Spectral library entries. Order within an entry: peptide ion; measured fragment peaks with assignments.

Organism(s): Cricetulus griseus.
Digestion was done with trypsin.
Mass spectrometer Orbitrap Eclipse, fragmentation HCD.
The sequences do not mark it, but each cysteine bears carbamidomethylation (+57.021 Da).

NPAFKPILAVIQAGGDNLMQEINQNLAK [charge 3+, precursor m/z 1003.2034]
mz: 212.103, int: 477 (b2)
mz: 218.150, int: 300 (y2)
mz: 242.150, int: 279 (IQ internal)
mz: 243.110, int: 135 (NQ internal)
mz: 266.113, int: 134 (b3-17)
mz: 283.140, int: 379 (b3)
mz: 313.187, int: 161 (IQA internal)
mz: 373.186, int: 169
mz: 395.267, int: 131 (PILA internal)
mz: 413.182, int: 148 (b4-17)
mz: 430.208, int: 277 (b4)
mz: 445.275, int: 385 (y4)
mz: 476.785, int: 377 (b9^2)
mz: 487.229, int: 176 (NLMQ internal)
mz: 494.333, int: 137 (PILAV internal)
mz: 512.319, int: 215
mz: 526.317, int: 632 (b10^2)
mz: 526.818, int: 661 (b10^2+i)
mz: 558.306, int: 196 (b5)
mz: 573.335, int: 190 (y5)
mz: 582.858, int: 210 (b11^2)
mz: 622.432, int: 160
mz: 639.268, int: 144
mz: 646.892, int: 132 (b12^2)
mz: 647.385, int: 137
mz: 682.908, int: 245
mz: 687.376, int: 971 (y6)
mz: 768.433, int: 147 (b7)
mz: 800.465, int: 505 (y7)
mz: 854.468, int: 161
mz: 881.526, int: 169 (b8)
mz: 910.506, int: 233 (b18^2)
mz: 911.011, int: 512
mz: 911.495, int: 358 (y8-18)
mz: 929.501, int: 565 (y8)
mz: 952.560, int: 617 (b9)
mz: 976.518, int: 133
mz: 1040.540, int: 253 (y9-17)
mz: 1051.630, int: 954 (b10)
mz: 1057.567, int: 686 (y9)
mz: 1164.718, int: 525 (b11)
mz: 1171.589, int: 140 (y10-17)
mz: 1188.602, int: 1000 (y10)
mz: 1292.758, int: 228 (b12)
mz: 1301.678, int: 228 (y11)
mz: 1302.700, int: 186
mz: 1363.804, int: 151 (b13)
mz: 1364.795, int: 192
mz: 1415.737, int: 196 (y12)
mz: 1416.715, int: 185
mz: 1518.710, int: 174
mz: 1519.694, int: 496
mz: 1588.778, int: 152
mz: 1589.799, int: 169
mz: 1627.809, int: 179
mz: 1628.785, int: 162
mz: 1633.750, int: 155
mz: 1644.805, int: 505 (y15)
mz: 1645.802, int: 700 (y15+i)
mz: 1715.869, int: 327 (y16)
mz: 1716.826, int: 486
mz: 1826.871, int: 179 (y17-17)
mz: 1828.863, int: 135
mz: 1844.881, int: 140
How sure: near certain, 99%

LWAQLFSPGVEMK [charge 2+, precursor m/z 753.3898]
mz: 159.091, int: 422 (imm W)
mz: 169.133, int: 284
mz: 171.112, int: 139
mz: 175.119, int: 162
mz: 187.087, int: 182
mz: 187.144, int: 1000
mz: 197.129, int: 255
mz: 200.103, int: 177
mz: 212.104, int: 154
mz: 215.139, int: 238
mz: 230.077, int: 95
mz: 242.151, int: 129
mz: 254.150, int: 193 (PGV internal)
mz: 272.176, int: 417 (a2)
mz: 278.155, int: 108 (y2)
mz: 294.182, int: 145
mz: 300.171, int: 696 (b2)
mz: 313.188, int: 109 (AQL internal)
mz: 325.188, int: 101
mz: 357.160, int: 119
mz: 371.209, int: 136 (b3)
mz: 407.194, int: 96 (y3)
mz: 454.254, int: 94
mz: 464.212, int: 109
mz: 499.267, int: 109 (b4)
mz: 539.332, int: 103
mz: 555.227, int: 93
mz: 566.327, int: 123
mz: 577.303, int: 131
mz: 612.347, int: 110 (b5)
mz: 656.329, int: 145
mz: 660.340, int: 763 (y6)
mz: 690.375, int: 167
mz: 723.372, int: 205
mz: 724.391, int: 193
mz: 747.374, int: 493 (y7)
mz: 767.426, int: 254
mz: 775.427, int: 259
mz: 784.394, int: 188
mz: 794.414, int: 93
mz: 795.405, int: 97
mz: 819.421, int: 196
mz: 882.455, int: 107
mz: 884.520, int: 383
mz: 894.438, int: 761 (y8)
mz: 932.511, int: 212
mz: 933.501, int: 99
mz: 969.486, int: 124
mz: 973.361, int: 173
mz: 989.549, int: 195
mz: 1007.516, int: 545 (y9)
mz: 1017.564, int: 107
mz: 1044.546, int: 219
mz: 1061.570, int: 151
mz: 1100.515, int: 257
mz: 1118.553, int: 220 (y10-17)
mz: 1135.579, int: 286 (y10)
mz: 1171.598, int: 110
mz: 1176.579, int: 123
mz: 1177.615, int: 93
mz: 1206.613, int: 721 (y11)
mz: 1240.673, int: 200
mz: 1290.644, int: 319
mz: 1291.622, int: 309
How sure: near certain, 99%